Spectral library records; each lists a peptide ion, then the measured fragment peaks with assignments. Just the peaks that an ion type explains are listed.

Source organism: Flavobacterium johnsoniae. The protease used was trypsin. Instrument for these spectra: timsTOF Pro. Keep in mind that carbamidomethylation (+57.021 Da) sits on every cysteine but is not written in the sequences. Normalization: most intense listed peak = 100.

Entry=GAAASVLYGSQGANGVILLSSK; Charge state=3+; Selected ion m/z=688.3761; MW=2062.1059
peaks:
m/z:321.176 i:33 label:y3
m/z:340.158 i:12 label:b5-H2O
m/z:434.254 i:56 label:y4
m/z:439.226 i:9 label:b6-H2O
m/z:529.341 i:9 label:y5-H2O
m/z:547.345 i:100 label:y5
m/z:552.308 i:12 label:b7-H2O
m/z:593.832 i:15 label:y12²⁺
m/z:660.432 i:49 label:y6
m/z:715.365 i:16 label:b8-H2O
m/z:738.405 i:9 label:y15-H2O²⁺
m/z:738.904 i:12 label:y15-H2O²⁺ M+1
m/z:747.404 i:14 label:y15²⁺
m/z:759.503 i:14 label:y7
m/z:790.418 i:9 label:b9
m/z:795.430 i:12 label:y16-NH3²⁺
m/z:816.505 i:11 label:y8
m/z:930.560 i:72 label:y9
m/z:1040.625 i:12 label:y11-H2O
m/z:1058.618 i:92 label:y11
m/z:1186.675 i:11 label:y12
Assignment confidence: very high